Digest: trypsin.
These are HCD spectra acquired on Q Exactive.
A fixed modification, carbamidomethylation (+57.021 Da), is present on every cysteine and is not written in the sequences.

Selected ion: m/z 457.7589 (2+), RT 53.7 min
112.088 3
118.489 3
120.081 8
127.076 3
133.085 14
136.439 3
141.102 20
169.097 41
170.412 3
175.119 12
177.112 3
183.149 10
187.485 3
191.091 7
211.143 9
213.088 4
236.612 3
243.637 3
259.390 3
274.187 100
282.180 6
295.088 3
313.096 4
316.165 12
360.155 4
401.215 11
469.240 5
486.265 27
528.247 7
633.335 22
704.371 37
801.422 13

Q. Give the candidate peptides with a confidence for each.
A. {"LPAFPDVR": "99%"}

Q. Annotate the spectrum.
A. 274.187 = y2 | 169.097 = int. PA | 704.371 = y6 | 486.265 = y4 | 633.335 = y5 | 141.102 = int. PA-28 | 801.422 = y7 | 175.119 = y1 | 316.165 = int. PAF | 401.215 = y7^2 | 183.149 = a2 | 211.143 = b2 | 120.081 = imm(F) | 528.247 = int. PAFPD | 282.180 = b3 | 469.240 = y4-17 | 213.088 = int. PD | 360.155 = int. FPD | 243.637 = y4^2 | 112.088 = imm(R-17)

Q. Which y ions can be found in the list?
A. y1, y2, y4, y5, y6 and y7.

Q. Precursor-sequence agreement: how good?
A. By calculation the m/z is 457.7584, which means an error of +1.2 ppm.

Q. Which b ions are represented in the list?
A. b2 and b3.

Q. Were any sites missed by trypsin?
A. It has none.